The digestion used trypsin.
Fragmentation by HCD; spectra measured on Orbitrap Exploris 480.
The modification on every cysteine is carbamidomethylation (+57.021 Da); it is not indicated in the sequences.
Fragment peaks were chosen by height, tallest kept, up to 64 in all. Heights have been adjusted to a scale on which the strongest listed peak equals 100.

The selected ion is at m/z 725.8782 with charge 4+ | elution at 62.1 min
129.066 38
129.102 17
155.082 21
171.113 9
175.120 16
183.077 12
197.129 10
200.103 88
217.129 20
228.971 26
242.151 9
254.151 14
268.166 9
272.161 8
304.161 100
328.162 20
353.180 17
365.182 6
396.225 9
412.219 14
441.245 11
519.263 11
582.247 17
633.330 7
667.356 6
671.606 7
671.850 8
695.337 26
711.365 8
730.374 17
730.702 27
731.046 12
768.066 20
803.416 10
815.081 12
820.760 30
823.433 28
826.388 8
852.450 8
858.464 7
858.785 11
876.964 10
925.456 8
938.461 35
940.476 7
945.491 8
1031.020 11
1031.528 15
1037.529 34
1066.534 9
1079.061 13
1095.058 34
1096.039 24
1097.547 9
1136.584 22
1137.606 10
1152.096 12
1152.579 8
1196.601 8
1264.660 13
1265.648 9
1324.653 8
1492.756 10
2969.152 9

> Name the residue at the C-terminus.
It is arginine (R).

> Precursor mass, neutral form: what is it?
2899.484 Da, i.e. (m/z − 1.00728) × 4.

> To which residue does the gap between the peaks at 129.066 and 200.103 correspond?
A gap of 71.037 fits alanine (A), residue mass 71.037.

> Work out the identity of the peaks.
129.066 is b2, 171.113 is internal-LG, 175.120 is y1, 200.103 is b3, 242.151 is internal-QL, 254.151 is internal-LGT-H2O, 272.161 is internal-LGT, 304.161 is y2, 328.162 is b4, 412.219 is y6(2+), 441.245 is b5, 519.263 is y8(2+), 582.247 is y4, 695.337 is y5, 711.365 is y18(3+), 730.374 is y19(3+), 730.702 is y19(3+)+i, 768.066 is y20(3+), 803.416 is y13(2+), 820.760 is y22(3+), 823.433 is y6, 858.464 is y23(3+), 876.964 is y14(2+), 938.461 is y7, 945.491 is y15(2+), 1031.020 is y17(2+), 1031.528 is y17(2+)+i, 1037.529 is y8, 1066.534 is y18(2+), 1095.058 is y19(2+), 1136.584 is y9, 1264.660 is y10, 1492.756 is y12

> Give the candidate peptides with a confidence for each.
1. GAAQLGTLGAGNHFLEVQVVDKIYDER (99%)

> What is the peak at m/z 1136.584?
At m/z 1136.584 the ion is y9, which denotes the last 9 residues (VVDKIYDER), charge 1+.